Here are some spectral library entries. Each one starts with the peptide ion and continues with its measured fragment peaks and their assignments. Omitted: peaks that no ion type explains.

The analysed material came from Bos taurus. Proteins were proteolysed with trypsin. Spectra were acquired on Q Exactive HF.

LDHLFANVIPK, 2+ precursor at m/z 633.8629
101.107 5 immonium K
110.071 42 immonium H
120.081 37 immonium F
129.102 42 y1-H2O
130.086 11 y1-NH3
147.113 27 y1
183.149 15 int(IP-CO)
185.163 6 int(VI-CO)
201.123 9 a2
211.144 17 int(IP)
213.159 5 int(VI)
223.155 5 int(HL-CO)
226.154 17 y2-H2O
233.165 6 int(LF-CO)
244.165 100 y2
251.149 7 int(HL)
253.092 5 int(DH)
261.158 5 int(LF)
348.164 6 b3-H2O
357.248 5 y3
366.176 30 b3
432.221 6 int(FANV)
451.263 6 a4
479.260 10 b4
519.807 10 y9(2+)
626.327 7 b5
641.392 4 y6
697.371 7 b6
788.463 11 y7
811.411 13 b7
901.552 9 y8
910.476 25 b8
1023.567 8 b9
How sure: secure, 99%

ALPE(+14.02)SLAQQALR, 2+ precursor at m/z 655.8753
101.072 13 immonium Q
157.133 44 a2
173.129 12 int(SL-CO)
175.119 25 y1
183.149 11 int(LP-CO)
185.128 21 b2
201.123 14 int(SL)
211.144 14 int(LP)
213.123 58 int(PE(+14.02)-CO)
241.118 62 int(PE(+14.02))
288.204 17 y2
310.141 6 int(PE(+14.02)S-H2O)
328.150 28 int(PE(+14.02)S)
359.239 8 y3
487.297 9 y4
512.273 9 b5
554.808 16 y10-H2O(2+)
563.814 100 y10(2+)
615.358 29 y5
686.392 50 y6
799.476 23 y7
886.509 99 y8
1029.570 24 y9
1126.619 23 y10
How sure: probable, 90%